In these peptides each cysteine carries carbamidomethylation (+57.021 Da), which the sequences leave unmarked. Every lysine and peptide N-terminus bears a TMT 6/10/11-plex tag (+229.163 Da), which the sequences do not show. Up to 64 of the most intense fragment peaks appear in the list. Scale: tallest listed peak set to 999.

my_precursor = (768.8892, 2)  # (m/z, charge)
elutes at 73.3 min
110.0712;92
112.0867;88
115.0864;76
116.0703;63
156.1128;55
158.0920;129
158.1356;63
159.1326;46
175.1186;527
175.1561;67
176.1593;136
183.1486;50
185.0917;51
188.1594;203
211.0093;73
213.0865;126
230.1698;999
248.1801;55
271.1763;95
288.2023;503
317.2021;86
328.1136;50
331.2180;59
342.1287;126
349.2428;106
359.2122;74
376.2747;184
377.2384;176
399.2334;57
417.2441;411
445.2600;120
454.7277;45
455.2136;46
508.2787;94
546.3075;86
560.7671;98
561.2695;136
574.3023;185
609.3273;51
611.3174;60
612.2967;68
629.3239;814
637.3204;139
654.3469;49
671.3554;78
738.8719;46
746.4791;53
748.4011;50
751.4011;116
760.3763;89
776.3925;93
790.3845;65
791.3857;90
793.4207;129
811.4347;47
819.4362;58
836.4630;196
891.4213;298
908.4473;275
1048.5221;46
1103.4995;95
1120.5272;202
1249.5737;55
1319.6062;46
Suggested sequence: FMERDPDELR
How sure: 99%
Elemental formula: C63[13C]4H106N17[15N]O21S
Theoretical neutral mass: 1535.7605 Da
Protein match: Ubiquitin carboxyl-terminal hydrolase isozyme L3 (UCHL3, P15374)
Residues: 212-221
Taxon: Homo sapiens
Precursor neutral mass: 1535.764 Da
Assigned peaks: 112.0867 = imm. R-NH3, 158.0920 = y1-NH3+, 175.1186 = y1+, 185.0917 = int DP-CO, 213.0865 = int DP, 230.1698 = tag ion, 271.1763 = y2-NH3+, 288.2023 = y2+, 328.1136 = int DPD, 342.1287 = int PDE, 349.2428 = a1+, 377.2384 = b1+, 399.2334 = y3-H2O+, 417.2441 = y3+, 454.7277 = b5++, 455.2136 = int PDEL, 508.2787 = b2+, 560.7671 = b7++, 561.2695 = b7++ isotope, 609.3273 = a3+, 611.3174 = y5-H2O+, 612.2967 = y5-NH3+, 629.3239 = y5+, 637.3204 = b3+, 760.3763 = parent-NH3++, 776.3925 = b4-NH3+, 793.4207 = b4+, 891.4213 = b5-NH3+, 908.4473 = b5+, 1103.4995 = b7-NH3+, 1120.5272 = b7+, 1249.5737 = b8+

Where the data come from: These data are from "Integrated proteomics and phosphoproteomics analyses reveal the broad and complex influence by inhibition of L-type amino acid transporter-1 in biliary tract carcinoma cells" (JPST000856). The sample under study is from Homo sapiens. Four biliary tract cancer cell lines were treated with the LAT1-specific inhibitor JPH203 to examine changes in protein expression and phosphorylation signalling. Treated and control samples of each cell line were labelled with tandem mass tags and analysed as whole proteome and as IMAC-enriched phosphoproteome, each labelled set split into several fractions. Conditions of this sample: strain: KKU-213; material: biliary tract cancer cells; extract: whole proteome. Protease for the digest: trypsin. The data come from Q Exactive.